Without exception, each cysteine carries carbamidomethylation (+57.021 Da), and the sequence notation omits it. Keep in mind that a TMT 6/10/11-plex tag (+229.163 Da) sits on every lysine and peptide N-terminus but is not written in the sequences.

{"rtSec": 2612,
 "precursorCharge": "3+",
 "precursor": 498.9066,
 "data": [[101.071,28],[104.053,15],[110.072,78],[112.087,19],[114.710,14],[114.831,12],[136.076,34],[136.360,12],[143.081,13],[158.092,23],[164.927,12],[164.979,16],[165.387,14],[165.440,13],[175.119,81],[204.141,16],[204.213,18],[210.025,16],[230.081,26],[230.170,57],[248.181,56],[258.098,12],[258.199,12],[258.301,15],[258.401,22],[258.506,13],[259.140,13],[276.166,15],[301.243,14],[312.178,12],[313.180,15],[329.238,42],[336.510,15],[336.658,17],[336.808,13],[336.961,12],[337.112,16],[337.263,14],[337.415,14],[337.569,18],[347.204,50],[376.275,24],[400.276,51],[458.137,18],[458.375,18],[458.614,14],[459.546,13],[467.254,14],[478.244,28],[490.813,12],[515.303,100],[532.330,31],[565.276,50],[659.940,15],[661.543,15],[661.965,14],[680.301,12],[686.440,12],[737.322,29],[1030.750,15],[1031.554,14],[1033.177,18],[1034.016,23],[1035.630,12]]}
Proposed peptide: VADQDGDSMATR
Reliability: firm
Lower-ranked matches: nothing close
Elemental formula: C56[13C]4H100N17[15N]O24S
Precursor error: -0.2 ppm
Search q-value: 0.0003
From protein: Reticulocalbin-3 (Rcn3, Q8BH97)
Taxon: Mus musculus
Precursor neutral mass: 1493.698 Da
Order taken from the database: Q4-D5
Marked peaks: y1 (175.119); y2 (276.166); y3 (347.204); y4 (478.244); y5 (565.276); y6 (680.301); y7 (737.322); b1 (329.238); b2 (400.276); b3 (515.303); y1-NH3 (158.092); y2-NH3 (259.140); a1 (301.243); imm. Q (101.071); imm. M (104.053); imm. R-NH3 (112.087); cleaved tag (230.170)

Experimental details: This one is from Mus musculus. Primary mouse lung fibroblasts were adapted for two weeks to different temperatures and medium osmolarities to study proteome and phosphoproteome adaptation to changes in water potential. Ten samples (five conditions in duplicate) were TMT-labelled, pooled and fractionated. The sample: material: primary lung fibroblasts; tmt channels: control, hypoosmotic, hyperosmotic, low temperature, high temperature (duplicates) mixed in one run. The protease here was trypsin. Mass spectrometer Q Exactive, fragmentation HCD.